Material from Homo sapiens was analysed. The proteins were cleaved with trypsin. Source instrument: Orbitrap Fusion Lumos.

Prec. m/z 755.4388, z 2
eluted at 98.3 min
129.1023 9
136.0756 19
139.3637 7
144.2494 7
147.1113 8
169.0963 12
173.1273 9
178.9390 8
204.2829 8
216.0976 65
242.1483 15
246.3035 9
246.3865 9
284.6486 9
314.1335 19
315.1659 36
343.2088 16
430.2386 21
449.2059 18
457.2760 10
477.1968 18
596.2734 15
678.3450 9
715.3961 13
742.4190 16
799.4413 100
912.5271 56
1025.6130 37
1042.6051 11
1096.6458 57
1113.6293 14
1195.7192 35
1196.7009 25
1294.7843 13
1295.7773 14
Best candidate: SQVVALLGAQLSPAR
Conf.: very high
Modifications: none
Molecular formula: C66H116N20O20
Measured neutral mass: 1508.863 Da
Stretches of unproven order: S1-Q2, A9-L11, P13-R15
Peaks accounted for:
| m/z | ion |
|---|---|
| 799.4413 | y8 |
| 216.0976 | b2 |
| 1096.6458 | y11 |
| 912.5271 | y9 |
| 1025.6130 | y10 |
| 315.1659 | b3 |
| 1195.7192 | y12 |
| 430.2386 | y4 |
| 343.2088 | y3 |
| 742.4190 | y7 |
| 242.1483 | int. QL |
| 1295.7773 | y13+i |
| 1294.7843 | y13 |
| 169.0963 | int. PA |